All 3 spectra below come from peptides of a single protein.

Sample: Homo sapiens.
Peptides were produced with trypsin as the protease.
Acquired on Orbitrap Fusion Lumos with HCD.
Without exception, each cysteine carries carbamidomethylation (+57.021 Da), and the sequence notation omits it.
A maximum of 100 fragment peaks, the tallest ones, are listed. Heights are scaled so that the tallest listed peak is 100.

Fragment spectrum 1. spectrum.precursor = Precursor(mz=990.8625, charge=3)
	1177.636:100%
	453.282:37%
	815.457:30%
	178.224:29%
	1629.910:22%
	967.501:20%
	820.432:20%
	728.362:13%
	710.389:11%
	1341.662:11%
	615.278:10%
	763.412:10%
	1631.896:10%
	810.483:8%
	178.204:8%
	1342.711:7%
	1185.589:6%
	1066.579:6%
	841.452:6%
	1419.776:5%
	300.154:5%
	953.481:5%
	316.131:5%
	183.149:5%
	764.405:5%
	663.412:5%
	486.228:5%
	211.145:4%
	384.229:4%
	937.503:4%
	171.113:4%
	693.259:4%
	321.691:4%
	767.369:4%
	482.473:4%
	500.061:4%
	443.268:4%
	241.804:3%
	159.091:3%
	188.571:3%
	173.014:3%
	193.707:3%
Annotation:
mz,ion
763.412,y7
820.432,y8 +G
967.501,y9 +F
1177.636,y11 +PL
1419.776,y12 +K[GG]
710.389,y12^2
1629.910,y14 +PL
815.457,y14^2
171.113,b2 +IG
300.154,b3 +E
486.228,b4 +W
615.278,b5 +E
728.362,b6 +L
841.452,b7 +I
1185.589,b10 +QES
1341.662,b12 +GV
183.149,internal PL-CO
211.145,internal PL
316.131,internal EW
453.282,internal PLK[GG]
810.483,internal PLK[GG]PLF
159.091,imm. W
Assignment: IGEWELIQESGVPLK[GG]PLFGPGYTGIR [confident]

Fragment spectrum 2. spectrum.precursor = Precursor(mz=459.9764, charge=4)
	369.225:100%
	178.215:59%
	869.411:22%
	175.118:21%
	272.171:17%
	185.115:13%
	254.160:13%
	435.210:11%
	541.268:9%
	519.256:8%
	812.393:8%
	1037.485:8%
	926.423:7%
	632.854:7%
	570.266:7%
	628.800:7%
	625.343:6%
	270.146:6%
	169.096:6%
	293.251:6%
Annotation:
mz,ion
175.118,y1 +R
272.171,y2 +P
369.225,y3 +P
185.115,y3^2
541.268,y5 +GD
254.160,b2 +RP
625.343,b4 +K[GG]E
869.411,b6 +ED
435.210,b6^2
1037.485,b8 +PA
519.256,b8^2
169.096,internal PA
270.146,internal PAT
Assignment: RPK[GG]EEDPATGTGDPPR [confident]

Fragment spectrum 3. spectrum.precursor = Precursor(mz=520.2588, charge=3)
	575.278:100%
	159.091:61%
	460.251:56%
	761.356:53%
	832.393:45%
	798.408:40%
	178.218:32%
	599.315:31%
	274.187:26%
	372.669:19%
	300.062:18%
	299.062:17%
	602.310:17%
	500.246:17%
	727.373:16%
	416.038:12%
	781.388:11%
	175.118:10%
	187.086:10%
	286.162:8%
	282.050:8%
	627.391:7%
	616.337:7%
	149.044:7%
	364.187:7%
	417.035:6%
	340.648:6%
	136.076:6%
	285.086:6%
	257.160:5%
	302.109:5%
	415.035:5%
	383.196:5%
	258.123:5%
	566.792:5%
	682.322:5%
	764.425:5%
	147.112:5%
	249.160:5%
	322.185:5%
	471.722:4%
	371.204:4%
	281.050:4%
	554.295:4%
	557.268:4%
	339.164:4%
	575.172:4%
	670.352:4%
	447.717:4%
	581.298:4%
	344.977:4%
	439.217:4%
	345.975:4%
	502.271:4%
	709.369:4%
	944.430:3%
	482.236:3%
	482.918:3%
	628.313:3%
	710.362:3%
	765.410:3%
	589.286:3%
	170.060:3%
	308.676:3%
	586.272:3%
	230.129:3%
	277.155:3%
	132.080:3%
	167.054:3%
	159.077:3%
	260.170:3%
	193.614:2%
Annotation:
mz,ion
175.118,y1 +R
274.187,y2 +V
460.251,y4 +GE
575.278,y5 +D
761.356,y6 +W
832.393,y7 +A
371.204,b2 +K[GG]Q
500.246,b3 +E
599.315,b4 +V
727.373,b5 +Q
364.187,b5^2
798.408,b6 +A
257.160,y2-NH3
557.268,y5-H2O
372.669,y6-NH3^2
471.722,y8-H2O^2
586.272,y10-NH3^2
482.236,b3-H2O
581.298,b4-H2O
781.388,b6-NH3
230.129,internal AW-CO
258.123,internal AW
159.091,imm. W
Assignment: K[GG]QEVQAWDGEVR [confident]

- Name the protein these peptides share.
  Ubiquitin carboxyl-terminal hydrolase 5 (USP5, P45974).

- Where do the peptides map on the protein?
  RPKEEDPATGTGDPPR (78-93), KQEVQAWDGEVR (163-174), IGEWELIQESGVPLKPLFGPGYTGIR (304-329).

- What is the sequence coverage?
  54/858 residues (6%).